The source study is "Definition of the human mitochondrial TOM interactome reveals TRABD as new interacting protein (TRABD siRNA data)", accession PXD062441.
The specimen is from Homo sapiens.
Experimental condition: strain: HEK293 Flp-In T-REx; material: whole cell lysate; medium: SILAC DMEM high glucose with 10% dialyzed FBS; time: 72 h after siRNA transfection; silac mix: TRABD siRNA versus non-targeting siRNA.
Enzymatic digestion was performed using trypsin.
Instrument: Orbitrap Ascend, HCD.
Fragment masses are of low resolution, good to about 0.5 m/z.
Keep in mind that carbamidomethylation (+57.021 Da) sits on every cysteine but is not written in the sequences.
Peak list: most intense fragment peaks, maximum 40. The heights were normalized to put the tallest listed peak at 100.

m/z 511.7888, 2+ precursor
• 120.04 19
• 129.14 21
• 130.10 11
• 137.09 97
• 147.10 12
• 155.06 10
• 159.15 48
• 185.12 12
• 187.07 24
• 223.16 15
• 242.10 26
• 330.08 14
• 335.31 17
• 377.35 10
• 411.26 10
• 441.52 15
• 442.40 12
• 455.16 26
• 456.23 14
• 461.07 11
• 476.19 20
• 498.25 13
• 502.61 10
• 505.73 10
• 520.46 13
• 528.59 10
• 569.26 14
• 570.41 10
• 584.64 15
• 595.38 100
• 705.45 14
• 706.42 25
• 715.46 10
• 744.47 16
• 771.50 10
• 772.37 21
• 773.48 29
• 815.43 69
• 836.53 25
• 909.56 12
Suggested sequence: SVLQPSQQK[+8.0142]
How sure: very strong
Molecular formula: C37[13C]6H75N11[15N]2O15; Theoretical neutral mass: 1021.5648 Da; Mass error: -1.7 ppm; Cleavages seen: 5 of 8; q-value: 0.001; Measured neutral mass: 1021.563 Da; Residues the ladder does not order: S1-V2, L3-Q4
Annotation:
- 595.38: y5
- 137.09: y1-H2O
- 159.15: a2
- 706.42: y6-NH3
- 836.53: y7
- 187.07: b2
- 705.45: y6-H2O
- 498.25: y4
- 411.26: y3
- 502.61: p-H2O²⁺
- 155.06: y1